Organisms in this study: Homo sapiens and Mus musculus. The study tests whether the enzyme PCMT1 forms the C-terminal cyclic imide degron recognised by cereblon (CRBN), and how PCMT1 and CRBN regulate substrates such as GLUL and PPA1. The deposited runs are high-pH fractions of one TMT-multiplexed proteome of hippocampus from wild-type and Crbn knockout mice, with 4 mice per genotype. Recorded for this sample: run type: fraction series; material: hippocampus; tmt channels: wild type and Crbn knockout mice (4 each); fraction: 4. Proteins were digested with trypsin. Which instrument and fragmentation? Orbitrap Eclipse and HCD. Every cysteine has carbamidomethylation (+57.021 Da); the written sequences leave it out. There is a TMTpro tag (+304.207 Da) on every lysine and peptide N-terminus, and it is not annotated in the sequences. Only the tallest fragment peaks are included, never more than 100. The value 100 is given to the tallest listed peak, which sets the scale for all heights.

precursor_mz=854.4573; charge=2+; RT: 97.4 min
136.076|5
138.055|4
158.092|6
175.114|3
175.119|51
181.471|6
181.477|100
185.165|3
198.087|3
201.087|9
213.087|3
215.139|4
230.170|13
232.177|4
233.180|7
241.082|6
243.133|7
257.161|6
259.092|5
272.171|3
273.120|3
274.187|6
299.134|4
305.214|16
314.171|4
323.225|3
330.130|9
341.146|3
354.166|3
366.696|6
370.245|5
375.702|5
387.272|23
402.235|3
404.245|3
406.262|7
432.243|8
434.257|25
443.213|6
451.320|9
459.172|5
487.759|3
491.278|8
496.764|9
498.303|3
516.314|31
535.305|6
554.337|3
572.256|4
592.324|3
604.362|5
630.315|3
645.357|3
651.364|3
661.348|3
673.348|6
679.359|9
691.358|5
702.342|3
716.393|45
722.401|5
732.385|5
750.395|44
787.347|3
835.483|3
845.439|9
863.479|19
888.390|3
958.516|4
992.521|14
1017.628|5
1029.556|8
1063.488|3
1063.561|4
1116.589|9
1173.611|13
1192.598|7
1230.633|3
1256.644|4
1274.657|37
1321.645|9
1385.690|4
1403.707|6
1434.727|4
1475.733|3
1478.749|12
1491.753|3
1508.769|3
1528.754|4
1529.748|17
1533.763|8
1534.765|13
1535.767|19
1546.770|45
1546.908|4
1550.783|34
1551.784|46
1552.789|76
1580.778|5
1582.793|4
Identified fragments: 175.12 y1 +R; 274.19 y2 +V; 387.27 y3 +L; 516.31 y4 +E; 645.36 y5 +E; 716.39 y6 +A; 845.44 y7 +E; 958.52 y8 +I; 1029.56 y9 +A; 1116.59 y10 +S; 1173.61 y11 +G; 1274.66 y12 +T; 434.26 b1 +E; 535.31 b2 +T; 592.32 b3 +G; 679.36 b4 +S; 750.40 b5 +A; 863.48 b6 +I; 992.52 b7 +E; 1063.56 b8 +A; 1192.60 b9 +E; 1321.65 b10 +E; 1434.73 b11 +L; 158.09 y1-NH3; 257.16 y2-NH3; 370.25 y3-NH3; 498.30 y4-H2O; 1256.64 y12-H2O; 661.35 b4-H2O; 732.39 b5-H2O; 406.26 a1; 651.36 a4; 722.40 a5; 835.48 a6; 314.17 internal AIE; 330.13 internal EAE; 443.21 internal IEAE; 459.17 internal EAEE; 305.21 tag ion
Possible peptides:
1. ETGSAIEAEELVR 0.99
Mods: only the fixed ones
Formula: C66[13C]7H123N17[15N]2O27
Calculated mass: 1706.9011 Da
Error: -0.6 ppm
Intensity explained: 44%
Backbone bonds with an ion: 12 of 12